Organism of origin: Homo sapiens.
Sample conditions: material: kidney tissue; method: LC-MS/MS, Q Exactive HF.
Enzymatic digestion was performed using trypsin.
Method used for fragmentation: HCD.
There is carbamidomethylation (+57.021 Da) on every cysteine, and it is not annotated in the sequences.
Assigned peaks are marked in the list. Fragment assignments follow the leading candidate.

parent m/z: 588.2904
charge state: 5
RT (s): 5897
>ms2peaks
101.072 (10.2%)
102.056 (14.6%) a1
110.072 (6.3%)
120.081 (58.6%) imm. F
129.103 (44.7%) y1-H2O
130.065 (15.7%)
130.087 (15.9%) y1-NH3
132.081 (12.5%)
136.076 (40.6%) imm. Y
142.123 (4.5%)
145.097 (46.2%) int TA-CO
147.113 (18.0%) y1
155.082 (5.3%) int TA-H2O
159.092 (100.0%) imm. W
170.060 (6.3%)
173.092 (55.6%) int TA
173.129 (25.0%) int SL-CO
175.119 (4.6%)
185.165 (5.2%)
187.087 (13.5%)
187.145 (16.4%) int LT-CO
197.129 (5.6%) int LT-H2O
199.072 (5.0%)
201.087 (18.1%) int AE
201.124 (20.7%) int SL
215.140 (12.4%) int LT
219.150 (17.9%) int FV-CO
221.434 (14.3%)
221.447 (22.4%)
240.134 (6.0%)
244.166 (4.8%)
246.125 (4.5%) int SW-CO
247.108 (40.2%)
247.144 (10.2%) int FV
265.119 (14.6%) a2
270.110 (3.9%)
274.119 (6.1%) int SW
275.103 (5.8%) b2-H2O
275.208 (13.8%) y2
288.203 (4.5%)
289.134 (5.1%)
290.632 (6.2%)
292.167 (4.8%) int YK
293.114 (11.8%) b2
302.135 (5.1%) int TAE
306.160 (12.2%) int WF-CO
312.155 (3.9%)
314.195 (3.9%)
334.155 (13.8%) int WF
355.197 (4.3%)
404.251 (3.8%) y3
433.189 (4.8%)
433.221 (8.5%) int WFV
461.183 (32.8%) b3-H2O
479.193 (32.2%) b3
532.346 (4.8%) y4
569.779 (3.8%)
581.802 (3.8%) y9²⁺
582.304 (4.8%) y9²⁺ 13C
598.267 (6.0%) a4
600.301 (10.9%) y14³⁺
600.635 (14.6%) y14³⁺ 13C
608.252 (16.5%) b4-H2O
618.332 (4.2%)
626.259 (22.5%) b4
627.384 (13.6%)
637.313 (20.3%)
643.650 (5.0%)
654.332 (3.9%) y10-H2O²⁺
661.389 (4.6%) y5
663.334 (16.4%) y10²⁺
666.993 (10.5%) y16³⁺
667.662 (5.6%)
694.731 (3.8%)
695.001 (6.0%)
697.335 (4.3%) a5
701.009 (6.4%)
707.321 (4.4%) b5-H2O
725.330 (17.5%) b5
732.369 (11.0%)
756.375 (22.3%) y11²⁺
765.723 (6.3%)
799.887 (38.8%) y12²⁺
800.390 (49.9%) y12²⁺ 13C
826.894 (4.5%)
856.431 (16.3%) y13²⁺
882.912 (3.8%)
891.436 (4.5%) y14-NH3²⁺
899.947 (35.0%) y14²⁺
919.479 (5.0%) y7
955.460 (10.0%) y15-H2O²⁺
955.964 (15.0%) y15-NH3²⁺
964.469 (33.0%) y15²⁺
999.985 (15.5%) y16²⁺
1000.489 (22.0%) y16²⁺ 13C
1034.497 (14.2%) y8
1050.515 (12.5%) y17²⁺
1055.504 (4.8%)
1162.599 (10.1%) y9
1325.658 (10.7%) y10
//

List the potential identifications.
EYWFVLTAESLSWYKDEEEKEKK
ID confidence: very strong, 99%

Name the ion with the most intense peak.
That's imm. W at m/z 159.092, in other words the immonium ion of tryptophan.

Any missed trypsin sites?
n = 3; after K15, K20 and K22.